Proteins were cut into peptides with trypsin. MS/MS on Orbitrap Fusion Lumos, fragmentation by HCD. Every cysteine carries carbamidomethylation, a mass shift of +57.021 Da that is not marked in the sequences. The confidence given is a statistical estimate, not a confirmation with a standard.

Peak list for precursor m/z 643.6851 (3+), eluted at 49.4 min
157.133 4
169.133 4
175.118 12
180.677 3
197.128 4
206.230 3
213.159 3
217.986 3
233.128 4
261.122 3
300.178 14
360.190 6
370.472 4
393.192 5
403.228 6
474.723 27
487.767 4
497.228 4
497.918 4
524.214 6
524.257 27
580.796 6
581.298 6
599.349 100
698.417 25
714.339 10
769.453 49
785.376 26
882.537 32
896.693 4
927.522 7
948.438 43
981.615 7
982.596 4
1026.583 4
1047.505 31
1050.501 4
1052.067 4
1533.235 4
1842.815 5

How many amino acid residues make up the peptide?
It contains 18 residues.

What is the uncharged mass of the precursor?
The neutral mass is 1928.033 Da, from (m/z − 1.00728) × 3.

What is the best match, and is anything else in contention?
DAEKAQAAYVLAVPVIDR, almost certain

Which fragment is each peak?
169.133: int(VP-CO), 175.118: y1, 197.128: int(VP), 213.159: int(VL), 300.178: y5^2+, 393.192: b8^2+, 403.228: y3, 474.723: b9^2+, 524.257: b10^2+, 580.796: b11^2+, 581.298: b11^2+ iso1, 599.349: y5, 698.417: y6, 714.339: b7, 769.453: y7, 785.376: b8, 882.537: y8, 948.438: b9, 1047.505: b10

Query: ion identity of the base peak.
m/z 599.349 corresponds to y5, i.e. the last 5 residues (PVIDR), charge 1+.

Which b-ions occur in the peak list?
b7, b8, b9, b10 and b11.